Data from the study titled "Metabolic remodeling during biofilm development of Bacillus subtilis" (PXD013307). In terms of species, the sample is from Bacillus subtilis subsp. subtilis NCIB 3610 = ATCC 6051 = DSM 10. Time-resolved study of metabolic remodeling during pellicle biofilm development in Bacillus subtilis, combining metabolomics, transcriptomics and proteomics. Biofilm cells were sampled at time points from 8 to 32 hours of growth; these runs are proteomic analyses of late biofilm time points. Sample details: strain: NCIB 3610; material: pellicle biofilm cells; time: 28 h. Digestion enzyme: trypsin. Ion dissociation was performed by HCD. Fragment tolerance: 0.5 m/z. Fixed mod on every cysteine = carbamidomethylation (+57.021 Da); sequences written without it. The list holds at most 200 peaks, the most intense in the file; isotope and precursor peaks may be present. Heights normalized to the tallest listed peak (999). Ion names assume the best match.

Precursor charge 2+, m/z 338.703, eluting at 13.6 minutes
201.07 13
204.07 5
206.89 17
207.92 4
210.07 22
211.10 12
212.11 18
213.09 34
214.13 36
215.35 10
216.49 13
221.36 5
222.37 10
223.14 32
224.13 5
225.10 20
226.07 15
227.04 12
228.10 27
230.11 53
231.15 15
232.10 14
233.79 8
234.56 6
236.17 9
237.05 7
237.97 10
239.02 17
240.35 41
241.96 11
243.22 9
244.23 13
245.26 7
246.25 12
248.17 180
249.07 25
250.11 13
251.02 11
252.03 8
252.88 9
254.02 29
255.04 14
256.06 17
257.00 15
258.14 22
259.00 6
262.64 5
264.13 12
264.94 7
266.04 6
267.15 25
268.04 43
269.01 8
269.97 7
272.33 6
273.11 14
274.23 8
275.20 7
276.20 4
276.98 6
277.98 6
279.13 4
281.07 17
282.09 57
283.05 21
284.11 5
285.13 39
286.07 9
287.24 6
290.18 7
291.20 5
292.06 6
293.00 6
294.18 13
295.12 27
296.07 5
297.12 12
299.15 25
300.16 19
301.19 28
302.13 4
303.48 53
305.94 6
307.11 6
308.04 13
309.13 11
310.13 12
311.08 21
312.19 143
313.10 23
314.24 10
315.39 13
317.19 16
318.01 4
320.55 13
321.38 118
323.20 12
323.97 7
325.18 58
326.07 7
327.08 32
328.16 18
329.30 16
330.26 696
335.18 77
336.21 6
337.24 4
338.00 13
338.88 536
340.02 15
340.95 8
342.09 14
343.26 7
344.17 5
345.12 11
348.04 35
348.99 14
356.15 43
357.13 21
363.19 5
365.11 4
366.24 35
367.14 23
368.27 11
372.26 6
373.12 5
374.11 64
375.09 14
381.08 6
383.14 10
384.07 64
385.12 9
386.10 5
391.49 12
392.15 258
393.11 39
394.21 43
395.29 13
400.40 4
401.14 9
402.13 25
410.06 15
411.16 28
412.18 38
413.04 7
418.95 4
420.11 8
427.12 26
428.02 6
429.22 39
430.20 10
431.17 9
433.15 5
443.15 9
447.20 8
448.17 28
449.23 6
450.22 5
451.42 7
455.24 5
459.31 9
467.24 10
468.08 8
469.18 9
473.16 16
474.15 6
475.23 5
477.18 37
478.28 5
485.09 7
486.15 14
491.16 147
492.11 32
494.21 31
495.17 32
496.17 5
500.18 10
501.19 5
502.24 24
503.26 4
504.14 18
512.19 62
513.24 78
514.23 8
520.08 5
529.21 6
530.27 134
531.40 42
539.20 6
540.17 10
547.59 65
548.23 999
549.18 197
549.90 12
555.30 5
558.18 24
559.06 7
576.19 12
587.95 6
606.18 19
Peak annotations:
230.11 → y2-H2O
248.17 → y2
267.15 → b3-H2O
285.13 → b3
325.18 → b4-NH3
335.18 → y3
392.15 → y4
393.11 → y4 13C
411.16 → b5-H2O
412.18 → b5-NH3
413.04 → b5-NH3 13C
429.22 → b5
430.20 → b5 13C
491.16 → y5
492.11 → y5 13C
513.24 → b6-NH3
514.23 → b6-NH3 13C
530.27 → b6
531.40 → b6 13C
548.23 → y6
549.18 → y6 13C
Candidates, best first:
* KGVGSTK (confidence 99%)
Chemical formula: C28H53N9O10; Calculated mass: 675.3915 Da; Cleavages seen: 6 of 6; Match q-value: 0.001; Protein: Large ribosomal subunit protein bL27 (rpmA, P05657); Protein positions: 13-19; Order not fixed by the main ion series: none